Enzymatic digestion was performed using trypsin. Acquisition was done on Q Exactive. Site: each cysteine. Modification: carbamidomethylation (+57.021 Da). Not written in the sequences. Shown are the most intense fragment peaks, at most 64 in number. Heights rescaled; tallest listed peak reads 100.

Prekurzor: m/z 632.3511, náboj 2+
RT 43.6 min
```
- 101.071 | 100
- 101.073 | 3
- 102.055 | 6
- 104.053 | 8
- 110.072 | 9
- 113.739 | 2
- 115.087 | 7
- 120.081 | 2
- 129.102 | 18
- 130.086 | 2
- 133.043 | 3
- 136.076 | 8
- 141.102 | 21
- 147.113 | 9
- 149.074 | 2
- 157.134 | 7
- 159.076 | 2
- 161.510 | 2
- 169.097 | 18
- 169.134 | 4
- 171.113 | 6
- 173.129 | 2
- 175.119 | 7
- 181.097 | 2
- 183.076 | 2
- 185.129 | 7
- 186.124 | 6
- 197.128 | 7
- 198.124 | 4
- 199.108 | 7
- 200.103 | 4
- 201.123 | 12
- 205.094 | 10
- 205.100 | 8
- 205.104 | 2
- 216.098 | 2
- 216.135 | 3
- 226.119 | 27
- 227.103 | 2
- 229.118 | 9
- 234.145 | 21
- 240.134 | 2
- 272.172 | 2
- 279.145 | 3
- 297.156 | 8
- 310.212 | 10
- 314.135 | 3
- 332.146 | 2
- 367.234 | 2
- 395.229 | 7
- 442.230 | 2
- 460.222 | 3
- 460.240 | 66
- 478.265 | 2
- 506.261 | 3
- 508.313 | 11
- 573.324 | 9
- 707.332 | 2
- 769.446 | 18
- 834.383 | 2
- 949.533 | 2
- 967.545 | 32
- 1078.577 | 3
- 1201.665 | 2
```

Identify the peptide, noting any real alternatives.
1. APQPTPVIPESK, 99%

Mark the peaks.
immonium Q	101.071
y4	460.240
y9	967.545
a2	141.102
y2	234.145
y7	769.446
b2	169.097
y1-H2O	129.102
int PTPVI	508.313
int PVI	310.212
y1	147.113
y5	573.324
b3	297.156
int PTPV	395.229
immonium E	102.055
int PES	314.135
y10-NH3	1078.577
b3-H2O	279.145
y2-H2O	216.135
y4-H2O	442.230
y1-NH3	130.086
y9-H2O	949.533

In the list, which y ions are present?
y1, y2, y4, y5, y7 and y9.